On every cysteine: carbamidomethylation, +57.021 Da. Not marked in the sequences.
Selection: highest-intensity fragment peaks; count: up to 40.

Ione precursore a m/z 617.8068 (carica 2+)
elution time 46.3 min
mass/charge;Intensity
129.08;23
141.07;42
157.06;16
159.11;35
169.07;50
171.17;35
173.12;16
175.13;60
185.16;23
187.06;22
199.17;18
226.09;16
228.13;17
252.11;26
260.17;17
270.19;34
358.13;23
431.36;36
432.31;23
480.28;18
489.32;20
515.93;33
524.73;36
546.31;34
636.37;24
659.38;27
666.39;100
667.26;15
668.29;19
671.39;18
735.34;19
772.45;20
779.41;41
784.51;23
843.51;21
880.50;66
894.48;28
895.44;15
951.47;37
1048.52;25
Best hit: GEPATLGEFASR
P(correct): 99%
Other contenders: none found
PTMs: none
Elemental formula: C53H83N15O19
Bonds covered: 7 of 11
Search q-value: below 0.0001
Protein match: Glycogen debranching enzyme GlgX (glgX, A0QX62)
Protein's organism: Mycolicibacterium smegmatis
Precursor neutral mass: 1233.599 Da
Stretches of unproven order: G1-E2, G7-E8, F9-S11
Fragment assignments: y6 (666.39), y8 (880.50), y1 (175.13), b2-H2O (169.07), y7 (779.41), y9 (951.47), y10^2 (524.73), a2 (159.11), y10 (1048.52), b2 (187.06), y4 (480.28), y1-H2O (157.06), y6+i (667.26)

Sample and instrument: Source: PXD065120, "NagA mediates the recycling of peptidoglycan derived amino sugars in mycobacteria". Sample from Mycolicibacterium smegmatis. Recorded for this sample: material: whole cells; medium: Middlebrook 7H9; time: mid-exponential phase (OD600 0.8); genotype: wild type. Digest: trypsin. The data come from Orbitrap Fusion. Fragment tolerance: 0.5 m/z.